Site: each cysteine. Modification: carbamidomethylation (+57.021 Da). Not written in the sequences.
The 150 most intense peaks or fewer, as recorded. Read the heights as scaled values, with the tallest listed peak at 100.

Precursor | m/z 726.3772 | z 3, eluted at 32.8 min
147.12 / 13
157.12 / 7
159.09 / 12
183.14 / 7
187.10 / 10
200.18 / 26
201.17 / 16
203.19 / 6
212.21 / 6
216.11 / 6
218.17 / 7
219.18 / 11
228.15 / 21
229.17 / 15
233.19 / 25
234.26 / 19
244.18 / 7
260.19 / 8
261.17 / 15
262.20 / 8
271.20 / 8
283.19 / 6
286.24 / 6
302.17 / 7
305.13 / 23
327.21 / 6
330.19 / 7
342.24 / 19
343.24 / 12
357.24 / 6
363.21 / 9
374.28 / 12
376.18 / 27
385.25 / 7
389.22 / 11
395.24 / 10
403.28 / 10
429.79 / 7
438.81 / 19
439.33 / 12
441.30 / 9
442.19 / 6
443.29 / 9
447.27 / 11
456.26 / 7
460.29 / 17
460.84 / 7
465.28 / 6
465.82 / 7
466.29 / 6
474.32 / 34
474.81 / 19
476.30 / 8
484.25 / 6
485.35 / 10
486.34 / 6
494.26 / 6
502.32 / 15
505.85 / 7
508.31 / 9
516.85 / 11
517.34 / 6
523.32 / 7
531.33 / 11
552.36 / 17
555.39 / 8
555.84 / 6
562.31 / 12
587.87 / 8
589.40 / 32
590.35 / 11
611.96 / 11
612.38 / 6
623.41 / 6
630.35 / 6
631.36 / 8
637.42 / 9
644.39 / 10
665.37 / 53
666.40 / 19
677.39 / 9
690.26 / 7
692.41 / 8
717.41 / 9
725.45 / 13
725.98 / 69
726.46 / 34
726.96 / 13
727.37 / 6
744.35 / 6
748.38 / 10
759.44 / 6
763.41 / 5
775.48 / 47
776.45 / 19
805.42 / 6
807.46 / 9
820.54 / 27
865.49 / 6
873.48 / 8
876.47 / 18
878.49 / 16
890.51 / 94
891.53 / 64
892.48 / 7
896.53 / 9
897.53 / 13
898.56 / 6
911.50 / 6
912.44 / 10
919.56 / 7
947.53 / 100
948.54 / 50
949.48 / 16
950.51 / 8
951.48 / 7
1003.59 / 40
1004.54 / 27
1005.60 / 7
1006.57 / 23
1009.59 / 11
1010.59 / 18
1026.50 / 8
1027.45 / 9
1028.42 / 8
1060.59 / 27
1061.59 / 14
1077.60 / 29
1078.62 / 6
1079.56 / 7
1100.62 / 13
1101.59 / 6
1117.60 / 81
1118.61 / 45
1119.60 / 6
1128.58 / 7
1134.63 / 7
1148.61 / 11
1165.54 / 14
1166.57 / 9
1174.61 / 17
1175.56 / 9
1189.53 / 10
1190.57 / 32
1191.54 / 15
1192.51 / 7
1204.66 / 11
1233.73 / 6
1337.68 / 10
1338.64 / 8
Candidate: AAQSGHIPNAINIDWSQNLK [99%]
Modifications: none; Molecular formula: C95H149N29O30; Theoretical neutral mass: 2176.1025 Da; Error: +3.3 ppm; Source protein: Rhodanese domain protein (Nmar_1697, A9A2R6); Location: 171-190; Protein's organism: Nitrosopumilus maritimus; Measured neutral mass: 2176.110 Da
Peaks accounted for:
- y1, 147.12
- y2, 260.19
- y3, 374.28
- y4, 502.32
- y5, 589.40
- y6, 775.48
- y7, 890.51
- y8, 1003.59
- y9, 1117.60
- b3, 271.20
- b6, 552.36
- b7, 665.37
- b9, 876.47
- b9++, 438.81
- b10, 947.53
- b10++, 474.32
- b11, 1060.59
- b12, 1174.61
- b12++, 587.87
- b13++, 644.39
- y3-NH3, 357.24
- y4-NH3, 485.35
- y9-NH3, 1100.62
- a4, 330.19
- a7, 637.42
- immonium W, 159.09
- y5 isotope, 590.35
- b7 isotope, 666.40
- y6 isotope, 776.45
- y7 isotope, 891.53
- b10 isotope, 948.54
- y8 isotope, 1004.54
- b11 isotope, 1061.59
- y9-NH3 isotope, 1101.59
- y9 isotope, 1118.61
- b12 isotope, 1175.56

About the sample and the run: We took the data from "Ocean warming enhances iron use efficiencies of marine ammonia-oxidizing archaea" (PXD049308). Species sampled: Nitrosopumilus maritimus SCM1. The sample: strain: SCM1; material: whole cells; medium: trace metal clean medium with 1 mM ammonia. Proteolytic enzyme: trypsin. What were the spectra measured on? Orbitrap Fusion. Fragment masses are of low resolution, good to about 0.5 m/z.